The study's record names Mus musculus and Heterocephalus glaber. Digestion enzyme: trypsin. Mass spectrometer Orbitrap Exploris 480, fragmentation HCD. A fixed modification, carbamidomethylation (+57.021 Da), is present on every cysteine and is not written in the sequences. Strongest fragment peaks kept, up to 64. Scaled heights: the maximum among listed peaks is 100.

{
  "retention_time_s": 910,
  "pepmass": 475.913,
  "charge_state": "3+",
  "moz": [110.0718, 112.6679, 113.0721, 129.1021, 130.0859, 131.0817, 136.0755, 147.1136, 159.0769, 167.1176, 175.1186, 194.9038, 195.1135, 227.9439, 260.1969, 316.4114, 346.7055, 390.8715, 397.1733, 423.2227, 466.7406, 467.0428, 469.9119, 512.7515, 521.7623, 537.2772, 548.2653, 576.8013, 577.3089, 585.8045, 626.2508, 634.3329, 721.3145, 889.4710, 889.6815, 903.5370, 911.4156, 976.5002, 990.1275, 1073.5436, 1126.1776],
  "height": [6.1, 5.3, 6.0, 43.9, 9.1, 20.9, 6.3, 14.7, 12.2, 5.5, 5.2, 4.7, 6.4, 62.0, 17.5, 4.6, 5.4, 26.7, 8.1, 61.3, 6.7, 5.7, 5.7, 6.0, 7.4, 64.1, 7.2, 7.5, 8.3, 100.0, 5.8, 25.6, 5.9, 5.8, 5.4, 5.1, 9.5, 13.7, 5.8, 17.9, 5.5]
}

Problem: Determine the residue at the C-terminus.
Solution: Lysine, K.

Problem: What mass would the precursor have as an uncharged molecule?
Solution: 1424.717 Da, i.e. (m/z − 1.00728) × 3.

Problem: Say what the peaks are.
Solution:
147.1136 y1
260.1969 y2
889.4710 y7
976.5002 y8
1073.5436 y9
585.8045 y10^2+
390.8715 y10^3+
634.3329 y11^2+
423.2227 y11^3+
159.0769 b2
537.2772 b6
129.1021 y1-18
130.0859 y1-17
576.8013 y10-18^2+
131.0817 a2
469.9119 parent-18^3+
167.1176 int. PP-28
195.1135 int. PP
397.1733 int. PPSD

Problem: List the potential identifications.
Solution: GTPPPSDQEKELK
Conf.: 0.99